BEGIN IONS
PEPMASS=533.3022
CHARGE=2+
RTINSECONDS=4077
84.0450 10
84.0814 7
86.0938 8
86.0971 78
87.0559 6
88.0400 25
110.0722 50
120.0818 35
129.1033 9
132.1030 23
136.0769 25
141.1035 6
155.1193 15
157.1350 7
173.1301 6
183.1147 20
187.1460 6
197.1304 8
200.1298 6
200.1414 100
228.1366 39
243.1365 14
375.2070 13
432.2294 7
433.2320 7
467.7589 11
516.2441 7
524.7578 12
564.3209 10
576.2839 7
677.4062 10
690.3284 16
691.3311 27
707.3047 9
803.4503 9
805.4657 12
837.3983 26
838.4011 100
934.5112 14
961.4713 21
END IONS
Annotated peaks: 132.1030 [y1+ +I] | 564.3209 [b5+] | 677.4062 [b6+ +I] | 805.4657 [b7+ +Q] | 934.5112 [b8+ +E] | 467.7589 [b8++] | 243.1365 [y2-H2O+] | 157.1350 [a2+] | 84.0450 [Imm-E-H2O] | 86.0971 [Imm-L/I] | 110.0722 [Imm-H]
Candidate: ALLHEIQEI
Reliability: secure, 98%
Alternatives: none
Mods: none
Error: +3.0 ppm
Cleavages seen: 4 of 8
Taxon: Homo sapiens
Measured neutral mass: 1064.590 Da
Residues whose order the peaks leave open: A1-E5

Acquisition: In terms of species, the sample is from Homo sapiens. The sample: run type: fraction series; strain: SK-N-MC expressing HLA-A*02:01; material: cells; health: Ewing sarcoma; treatment: interferon gamma; dose: 100 IU/mL; time: 24 h; extract: HLA class I peptides (bb7.2 immunoprecipitation); fraction: 4. The workflow contained no protease digestion step. MS2 spectra: HCD, acquired on Orbitrap Fusion.